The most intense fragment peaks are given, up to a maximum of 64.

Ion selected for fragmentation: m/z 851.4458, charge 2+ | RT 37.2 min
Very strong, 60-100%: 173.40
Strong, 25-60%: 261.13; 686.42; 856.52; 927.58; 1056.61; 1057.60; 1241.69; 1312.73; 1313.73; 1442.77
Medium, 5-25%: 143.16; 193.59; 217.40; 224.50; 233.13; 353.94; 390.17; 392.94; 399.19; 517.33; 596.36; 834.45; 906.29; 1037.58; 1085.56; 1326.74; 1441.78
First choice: M(+15.99)IEAGQEAGIAVDLLR, fairly confident
Modified residues: oxidation on M1 | Elemental formula: C72H124N20O25S | Calculated monoisotopic mass: 1700.8767 Da | Mass error: +0.2 ppm | Matched intensity: 51% | Bond coverage: 7 of 15 | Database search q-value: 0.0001 | Protein match: Peptidase family S51 (FEAC_03660, A0A0D8FXJ7) | Residues: 45-60 | Observed mass: 1700.877 Da
Peaks accounted for:
ion	m/z
a2	233.13
b2	261.13
b3	390.17
y6	686.42
y8	856.52
y9	927.58
y10	1056.61
y12	1241.69
y13	1312.73
y13 isotope	1313.73
y14	1441.78

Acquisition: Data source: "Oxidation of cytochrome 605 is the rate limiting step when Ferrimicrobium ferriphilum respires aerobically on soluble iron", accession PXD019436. The origin of the sample is Ferrimicrobium acidiphilum DSM 19497. Recorded for this sample: run type: fraction series; strain: DSM 19497; material: cells; fraction: basic reverse phase fraction 08. Proteins were digested with trypsin. Instrument: Orbitrap Fusion (fragmentation by HCD).